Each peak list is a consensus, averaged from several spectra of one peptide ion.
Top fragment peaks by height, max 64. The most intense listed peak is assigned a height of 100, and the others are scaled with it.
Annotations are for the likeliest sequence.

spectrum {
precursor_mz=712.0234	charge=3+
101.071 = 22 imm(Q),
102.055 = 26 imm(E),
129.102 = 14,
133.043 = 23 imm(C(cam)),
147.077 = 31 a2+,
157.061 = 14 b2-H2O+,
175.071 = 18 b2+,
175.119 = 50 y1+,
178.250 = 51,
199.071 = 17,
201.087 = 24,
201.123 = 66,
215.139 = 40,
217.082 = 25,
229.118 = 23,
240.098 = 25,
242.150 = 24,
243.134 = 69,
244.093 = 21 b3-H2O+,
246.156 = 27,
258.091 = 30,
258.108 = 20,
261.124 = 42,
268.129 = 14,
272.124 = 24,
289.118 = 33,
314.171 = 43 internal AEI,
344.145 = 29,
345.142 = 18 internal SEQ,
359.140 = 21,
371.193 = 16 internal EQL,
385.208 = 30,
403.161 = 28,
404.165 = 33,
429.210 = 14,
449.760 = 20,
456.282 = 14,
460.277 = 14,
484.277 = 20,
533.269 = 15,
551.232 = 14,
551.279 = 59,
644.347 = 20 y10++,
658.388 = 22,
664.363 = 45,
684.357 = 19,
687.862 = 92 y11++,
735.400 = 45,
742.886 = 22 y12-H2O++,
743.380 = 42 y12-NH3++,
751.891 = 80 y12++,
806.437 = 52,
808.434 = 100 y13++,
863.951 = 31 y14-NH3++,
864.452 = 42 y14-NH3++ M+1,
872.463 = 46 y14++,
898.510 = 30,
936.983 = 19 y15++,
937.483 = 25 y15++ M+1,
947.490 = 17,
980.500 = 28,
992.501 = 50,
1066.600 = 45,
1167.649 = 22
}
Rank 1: SSSEQLQSC(cam)QAEIIELRR, 90%
Mods: carbamidomethylation on C9 | Chemical formula: C86H148N28O33S | Bond coverage: 8 of 17 | Order not shown by the fragments: C9-R17

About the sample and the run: The sample analysed here came from Homo sapiens. Fragmentation used: HCD.